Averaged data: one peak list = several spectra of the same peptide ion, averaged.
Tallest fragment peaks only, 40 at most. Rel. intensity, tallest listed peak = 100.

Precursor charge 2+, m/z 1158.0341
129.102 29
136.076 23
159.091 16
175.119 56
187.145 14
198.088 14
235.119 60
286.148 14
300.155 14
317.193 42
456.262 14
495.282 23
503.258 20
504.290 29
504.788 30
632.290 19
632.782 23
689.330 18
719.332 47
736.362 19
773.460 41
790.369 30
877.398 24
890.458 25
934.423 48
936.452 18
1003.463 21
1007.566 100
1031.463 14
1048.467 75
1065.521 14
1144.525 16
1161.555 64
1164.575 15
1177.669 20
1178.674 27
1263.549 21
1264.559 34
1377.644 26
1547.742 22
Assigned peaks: 175.119 y1; 317.193 y3; 503.258 y5; 719.332 y7; 790.369 y8; 877.398 y9; 934.423 y10; 1048.467 y11; 1161.555 y12; 1144.525 y12-NH3; 736.362 y15-H2O(2+); 136.076 imm(Y); 159.091 imm(W)
Best match: DWYTLM[Oxidation]NTIINGSASEADAAR
Match confidence: highly likely
Protein match: Stringent starvation protein A (sspA, P0ACA3)
Order taken from the database: D1-I9, S15-E16, A17-D18

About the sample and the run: The sample under study is from Escherichia coli. Fragmentation was carried out by HCD.